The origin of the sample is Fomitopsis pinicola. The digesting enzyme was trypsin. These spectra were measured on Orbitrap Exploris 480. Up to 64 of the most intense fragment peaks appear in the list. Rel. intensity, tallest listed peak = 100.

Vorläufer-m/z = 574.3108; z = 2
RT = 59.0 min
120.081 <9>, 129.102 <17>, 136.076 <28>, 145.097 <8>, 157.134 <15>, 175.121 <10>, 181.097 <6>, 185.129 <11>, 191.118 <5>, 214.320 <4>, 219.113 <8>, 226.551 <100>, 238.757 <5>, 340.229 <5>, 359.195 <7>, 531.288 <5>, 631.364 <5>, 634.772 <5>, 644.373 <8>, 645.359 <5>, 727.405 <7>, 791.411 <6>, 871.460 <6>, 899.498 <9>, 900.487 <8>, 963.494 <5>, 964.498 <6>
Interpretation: AITAM[+15.9949]IENIR [confident]
PTMs: oxidation on M5
Chemical formula: C48H86N14O16S
Precursor error: +0.3 ppm
Cleavages seen: 5 of 9
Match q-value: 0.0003
Protein match: NAD-binding protein (FOMPIDRAFT_161248, S8EHP8)
Stretches of unproven order: A1-I2, T3-A4, E7-I9
Fragment matches:
120.081 <9> <none>, 129.102 <17> <none>, 136.076 <28> <none>, 145.097 <8> <none>, 157.134 <15> <a2>, 175.121 <10> <y1>, 181.097 <6> <none>, 185.129 <11> <b2>, 191.118 <5> <none>, 214.320 <4> <none>, 219.113 <8> <none>, 226.551 <100> <none>, 238.757 <5> <none>, 340.229 <5> <none>, 359.195 <7> <none>, 531.288 <5> <y4>, 631.364 <5> <none>, 634.772 <5> <none>, 644.373 <8> <y5>, 645.359 <5> <none>, 727.405 <7> <none>, 791.411 <6> <y6>, 871.460 <6> <none>, 899.498 <9> <y8-CH4SO>, 900.487 <8> <none>, 963.494 <5> <y8>, 964.498 <6> <y8 isotope>